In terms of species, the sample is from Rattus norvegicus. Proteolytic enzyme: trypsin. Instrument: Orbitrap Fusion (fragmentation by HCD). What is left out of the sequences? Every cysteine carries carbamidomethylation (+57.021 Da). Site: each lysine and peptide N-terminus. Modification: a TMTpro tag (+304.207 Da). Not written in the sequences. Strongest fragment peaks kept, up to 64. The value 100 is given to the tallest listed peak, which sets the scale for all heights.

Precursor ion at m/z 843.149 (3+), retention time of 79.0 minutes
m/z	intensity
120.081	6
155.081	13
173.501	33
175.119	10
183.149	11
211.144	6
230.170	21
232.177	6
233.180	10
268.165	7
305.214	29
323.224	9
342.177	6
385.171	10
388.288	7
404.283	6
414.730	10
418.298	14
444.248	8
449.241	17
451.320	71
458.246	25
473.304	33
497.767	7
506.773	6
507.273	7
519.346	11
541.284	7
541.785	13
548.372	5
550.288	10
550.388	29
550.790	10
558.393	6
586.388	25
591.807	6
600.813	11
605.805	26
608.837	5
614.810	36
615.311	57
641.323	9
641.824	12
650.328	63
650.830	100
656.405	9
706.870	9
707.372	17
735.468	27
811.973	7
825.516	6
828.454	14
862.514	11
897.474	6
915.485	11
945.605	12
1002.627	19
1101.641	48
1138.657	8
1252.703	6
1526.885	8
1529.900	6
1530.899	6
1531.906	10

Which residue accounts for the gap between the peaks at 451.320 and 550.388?
The separation is 99.068, consistent with valine (V) at residue mass 99.068.

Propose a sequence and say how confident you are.
#1 LTHGDSPSEALIGPLGQVK | 99%

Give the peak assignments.
650.830 = b10++ M+1, 451.320 = y1, 650.328 = b10++, 614.810 = b9++, 473.304 = y6++, 305.214 = whole tag, 550.388 = y2, 735.468 = y4, 605.805 = b9-H2O++, 458.246 = b6++, 1002.627 = y7, 449.241 = b6-H2O++, 418.298 = b1, 828.454 = b5, 155.081 = int(GP), 945.605 = y6, 641.824 = b10-H2O++ M+1, 915.485 = b6, 183.149 = int(PL-CO), 519.346 = b2, 385.171 = int(PSEA), 414.730 = b5++, 550.790 = b8++ M+1, 550.288 = b8++, 656.405 = b3, 706.870 = b11++, 641.323 = b10-H2O++, 497.767 = b7-H2O++, 268.165 = int(IGP), 541.284 = b8-H2O++, 507.273 = b7++ M+1, 506.773 = b7++, 211.144 = int(PL), 897.474 = b6-H2O

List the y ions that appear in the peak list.
y1, y2, y4, y6 and y7.

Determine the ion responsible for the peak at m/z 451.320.
The signal at m/z 451.320 corresponds to y1, namely the last residue (K), charge 1+.

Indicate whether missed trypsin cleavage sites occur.
There are none.

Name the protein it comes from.
Extended synaptotagmin-1 (Esyt1, Q9Z1X1), residues 942 to 960.